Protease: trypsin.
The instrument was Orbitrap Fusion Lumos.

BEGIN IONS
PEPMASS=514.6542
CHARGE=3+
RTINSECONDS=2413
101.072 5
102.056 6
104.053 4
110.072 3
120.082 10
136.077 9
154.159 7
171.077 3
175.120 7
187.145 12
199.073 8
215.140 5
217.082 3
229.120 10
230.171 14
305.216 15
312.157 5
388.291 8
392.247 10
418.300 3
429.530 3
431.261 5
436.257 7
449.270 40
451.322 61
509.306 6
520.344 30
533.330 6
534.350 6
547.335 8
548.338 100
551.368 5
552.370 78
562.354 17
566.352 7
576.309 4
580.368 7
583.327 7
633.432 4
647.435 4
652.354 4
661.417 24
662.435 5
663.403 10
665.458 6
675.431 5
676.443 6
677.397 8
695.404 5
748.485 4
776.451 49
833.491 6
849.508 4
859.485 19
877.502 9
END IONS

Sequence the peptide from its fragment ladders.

In neutral form, the 3+ precursor at m/z 514.6542 has a mass of 1540.941 Da.

y ladder, read from the C-terminal end, beginning with water plus a proton (19.018):
y1 451.322: +432.304 = K(+304.21)
y2 552.370: +101.048 = T
y3 665.458: +113.088 = L/I
Taking the last y ion from MH+ leaves 876.49 = an unassigned stretch

Beginning at a proton (1.007), read the b ions from the N-terminus:
b1 392.247: +391.240 = S with the terminal +304.21
b2 449.270: +57.023 = G
b3 548.338: +99.068 = V
b4 661.417: +113.079 = L/I
b5 776.451: +115.034 = D
b6 877.502: +101.051 = T
Delta (MH+ - H2O - last b): 646.44 = an unassigned stretch

Match = [+304.2071]-SGVLDTLTK[+304.2071], mass (calc.) = 1540.932 Da. Note that the steps do not separate L from I.

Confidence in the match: confident
Peak annotations: 451.322 (y1); 552.370 (y2); 665.458 (y3); 392.247 (b1); 449.270 (b2); 548.338 (b3); 661.417 (b4); 776.451 (b5); 877.502 (b6); 748.485 (y4-H2O); 431.261 (b2-H2O); 859.485 (b6-H2O); 520.344 (a3); 633.432 (a4); 849.508 (a6); 187.145 (internal TL-CO); 199.073 (internal DT-H2O); 215.140 (internal TL); 217.082 (internal DT); 229.120 (internal LD); 305.216 (tag ion)